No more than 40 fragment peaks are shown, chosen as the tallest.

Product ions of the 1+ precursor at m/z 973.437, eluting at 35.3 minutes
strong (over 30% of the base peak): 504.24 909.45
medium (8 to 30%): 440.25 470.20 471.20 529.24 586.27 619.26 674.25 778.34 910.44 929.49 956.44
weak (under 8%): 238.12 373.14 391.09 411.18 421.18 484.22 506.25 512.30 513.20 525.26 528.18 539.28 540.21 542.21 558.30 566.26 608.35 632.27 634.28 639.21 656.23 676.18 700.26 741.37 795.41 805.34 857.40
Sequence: PAWDPM[Oxidation]GAL (probable)
Modifications: oxidation on M6
Calculated mass: 972.4375 Da
Explained intensity: 52%
Backbone bonds with an ion: 3 of 8
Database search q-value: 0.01
Residues whose order the peaks leave open: P1-A2, P5-L9
Ion assignments: [(504.24, "y5"), (619.26, "y6"), (805.34, "y7"), (470.20, "b4"), (440.25, "y5-CH4SO"), (741.37, "y7-CH4SO"), (778.34, "b8-CH4SO"), (909.45, "parent-CH4SO"), (956.44, "parent-NH3"), (373.14, "int AWD"), (910.44, "parent-CH4SO iso1")]

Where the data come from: Organism: Homo sapiens. Conditions of this sample: material: pleural effusion cells; clinical group: epithelioid malignant pleural mesothelioma; extract: HLA class I peptides (W6/32 immunoprecipitation). Prep note: protease digestion skipped. Run on Bruker Daltonics timsTOF series.